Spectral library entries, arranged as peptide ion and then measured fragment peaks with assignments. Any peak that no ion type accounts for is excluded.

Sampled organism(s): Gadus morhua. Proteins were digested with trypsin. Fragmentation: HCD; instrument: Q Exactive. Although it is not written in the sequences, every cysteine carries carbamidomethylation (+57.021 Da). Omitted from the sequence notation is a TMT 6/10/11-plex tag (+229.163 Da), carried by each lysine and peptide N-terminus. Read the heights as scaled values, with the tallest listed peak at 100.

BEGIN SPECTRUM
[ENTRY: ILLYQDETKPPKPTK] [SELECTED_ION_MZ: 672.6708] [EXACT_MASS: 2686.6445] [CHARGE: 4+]
#M/Z,Rel. Int. (%),assignment
136.076,27,Y immonium
230.170,100,tag ion
315.260,10,a1
343.254,26,b1
358.265,4,y1-H2O
376.276,38,y1
456.338,15,b2
514.847,9,y5(2+)
528.687,7,y8(3+)
563.374,39,y6(2+)
569.423,22,b3
571.701,21,y9(3+)
574.377,29,y3
668.166,5,parent-H2O(4+)
668.416,8,parent-NH3(4+)
705.434,7,b12(3+)
707.084,6,y12(3+)
732.486,10,b4
744.780,6,y13(3+)
781.964,18,b9(2+)
782.469,20,y14(3+)
857.047,4,y9(2+)
860.543,5,b5
914.560,6,y10(2+)
975.572,15,b6
1028.685,7,y5
1104.615,6,b7
1125.741,18,y6
END SPECTRUM
Estimated confidence: 99%

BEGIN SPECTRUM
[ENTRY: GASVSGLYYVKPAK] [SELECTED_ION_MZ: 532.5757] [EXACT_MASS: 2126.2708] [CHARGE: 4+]
#M/Z,Rel. Int. (%),assignment
136.076,100,Y immonium
230.170,79,tag ion
272.686,6,y3(2+)
299.139,12,internal-YY-CO
327.134,7,internal-YY
358.229,8,b2
376.276,36,y1
427.251,6,b3-H2O
445.261,30,b3
447.313,13,y2
451.316,38,y4(2+)
457.334,12,internal-VK
500.850,30,y5(2+)
516.335,8,a4
526.320,4,b4-H2O
544.331,25,b4
544.366,97,y3
582.382,49,y6(2+)
603.365,3,a5
613.352,4,b5-H2O
620.397,21,internal-YVK
631.362,20,b5
660.388,7,a6
663.913,26,y7(2+)
670.373,11,b6-H2O
688.383,94,b6
773.473,18,a7
783.460,9,b7-H2O
801.468,49,b7
936.539,4,a8
964.530,14,b8
END SPECTRUM
Estimated confidence: 99%

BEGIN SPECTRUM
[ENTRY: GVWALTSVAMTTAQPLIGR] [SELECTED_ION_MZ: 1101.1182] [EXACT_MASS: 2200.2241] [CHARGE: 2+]
#M/Z,Rel. Int. (%),assignment
112.087,3,R-NH3 immonium
158.093,5,y1-NH3
159.092,3,W immonium
175.119,18,y1
183.149,8,internal-PL-CO
211.144,13,internal-PL
215.114,4,y2-NH3
230.170,43,tag ion
232.141,14,y2
258.124,5,internal-WA
259.197,9,a1
287.192,52,b1
324.228,6,internal-PLI
328.198,5,y3-NH3
345.225,6,y3
358.265,64,a2
386.260,94,b2
538.335,13,y5-NH3
544.345,26,a3
555.362,40,y5
572.340,79,b3
615.382,22,a4
643.377,100,b4
666.395,3,y6-NH3
683.420,8,y6
728.467,11,a5
754.458,9,y7
756.462,54,b5
839.498,7,b6-H2O
855.506,11,y8
857.508,28,b6
926.530,19,b7-H2O
944.541,19,b7
956.553,14,y9
1015.615,4,a8
1025.599,19,b8-H2O
1043.611,14,b8
1087.593,18,y10
1092.113,7,parent-H2O(2+)
1092.614,11,parent-NH3(2+)
1114.648,25,b9
1158.631,41,y11
1245.685,9,b10
1257.700,16,y12
1344.730,36,y13
1427.767,4,y14-H2O
1429.765,3,b12-H2O
1445.778,50,y14
1500.808,4,b13-H2O
1558.863,34,y15
1629.900,32,y16
1646.879,7,b14
1815.979,27,y17
1816.982,38,y17+i
1915.054,5,y18
END SPECTRUM
Estimated confidence: 99%

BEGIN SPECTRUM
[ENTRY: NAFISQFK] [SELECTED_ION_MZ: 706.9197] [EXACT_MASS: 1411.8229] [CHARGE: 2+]
#M/Z,Rel. Int. (%),assignment
120.081,58,F immonium
230.170,100,tag ion
316.218,6,a1
344.213,19,b1
376.276,27,y1
387.255,10,a2
415.250,21,b2
523.344,13,y2
534.324,7,a3
562.319,30,b3
634.377,3,y3-NH3
647.408,3,a4
651.403,5,y3
675.403,15,b4
698.407,7,parent-NH3(2+)
738.435,24,y4
762.435,7,b5
851.519,10,y5
862.500,3,a6
872.481,4,b6-H2O
890.494,8,b6
998.589,6,y6
1037.559,4,b7
1069.621,5,y7
END SPECTRUM
Estimated confidence: 99%

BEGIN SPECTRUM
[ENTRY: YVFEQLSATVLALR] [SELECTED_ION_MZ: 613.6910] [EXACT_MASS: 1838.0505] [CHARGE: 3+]
#M/Z,Rel. Int. (%),assignment
120.081,41,F immonium
136.076,4,Y immonium
157.133,3,internal-LA-CO
158.092,9,y1-NH3
173.128,9,internal-LS-CO
175.119,47,y1
183.113,4,internal-LS-H2O
185.128,6,internal-LA
201.123,8,internal-LS
230.170,36,tag ion
240.098,11,internal-EQ-H2O
242.113,8,internal-SAT-H2O
258.108,5,internal-EQ
260.124,7,internal-SAT
271.176,16,y2-NH3
277.118,8,internal-FE
284.197,3,internal-VLA
288.203,8,y2
314.207,3,internal-TVL
342.213,7,y3-NH3
359.192,4,internal-SATV
359.240,18,y3
365.239,7,a1
385.244,4,internal-ATVL
393.233,35,b1
405.176,4,internal-FEQ
455.298,6,y4-NH3
464.306,12,a2
472.324,57,y4
492.302,95,b2
571.392,28,y5
611.375,9,a3
639.370,100,b3
672.440,52,y6
725.466,5,y7-H2O
740.418,20,a4
743.478,44,y7
768.413,92,b4
812.499,18,y8-H2O
830.509,98,y8
868.477,19,a5
878.460,3,b5-H2O
896.472,84,b5
925.582,5,y9-H2O
943.593,21,y9
1009.554,6,b6
1078.578,3,b7-H2O
1250.662,4,b9-H2O
END SPECTRUM
Estimated confidence: 99%